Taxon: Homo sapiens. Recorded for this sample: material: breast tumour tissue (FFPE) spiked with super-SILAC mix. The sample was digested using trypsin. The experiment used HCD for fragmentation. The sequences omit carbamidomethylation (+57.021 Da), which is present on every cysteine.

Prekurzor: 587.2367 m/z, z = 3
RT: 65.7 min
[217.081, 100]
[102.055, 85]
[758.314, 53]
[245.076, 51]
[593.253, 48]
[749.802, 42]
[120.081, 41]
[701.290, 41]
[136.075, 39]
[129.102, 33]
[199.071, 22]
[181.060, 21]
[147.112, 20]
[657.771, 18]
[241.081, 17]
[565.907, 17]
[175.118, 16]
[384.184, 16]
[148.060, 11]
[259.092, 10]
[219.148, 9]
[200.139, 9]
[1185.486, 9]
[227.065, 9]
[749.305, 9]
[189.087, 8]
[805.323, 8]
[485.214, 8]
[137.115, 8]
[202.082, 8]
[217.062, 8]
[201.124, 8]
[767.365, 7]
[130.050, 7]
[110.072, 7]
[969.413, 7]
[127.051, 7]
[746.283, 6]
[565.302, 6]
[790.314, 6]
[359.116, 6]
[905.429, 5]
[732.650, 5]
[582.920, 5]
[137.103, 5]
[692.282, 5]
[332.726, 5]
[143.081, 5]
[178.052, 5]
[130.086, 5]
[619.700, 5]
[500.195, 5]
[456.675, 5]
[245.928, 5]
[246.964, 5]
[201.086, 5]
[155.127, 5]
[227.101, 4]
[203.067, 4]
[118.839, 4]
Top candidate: DENSESESDSDDRFK
Est. probability: 0.99
Formula: C68H102N20O35 | Calculated monoisotopic mass: 1758.6816 Da | Bonds covered: 8 of 14 | Source protein: DENN domain-containing protein 2B (DENND2B, P78524) | Observed mass: 1758.688 Da | Stretches of unproven order: D1-E2, S6-E7, S8-D9, S10-D11, D12-F14
What each peak is: 217.081 [a2] | 102.055 [imm E] | 758.314 [y13 2+] | 245.076 [b2] | 593.253 [y10 2+] | 749.802 [y13-NH3 2+] | 120.081 [imm F] | 701.290 [y12 2+] | 129.102 [y1-H2O] | 147.112 [y1] | 657.771 [y11 2+] | 384.184 [y6 2+] | 1185.486 [y10] | 227.065 [b2-H2O] | 749.305 [y13-H2O 2+] | 485.214 [y8 2+] | 202.082 [internal NS] | 767.365 [y6] | 969.413 [y8] | 565.302 [y4] | 359.116 [b3] | 692.282 [y12-H2O 2+] | 130.086 [y1-NH3] | 203.067 [internal SD]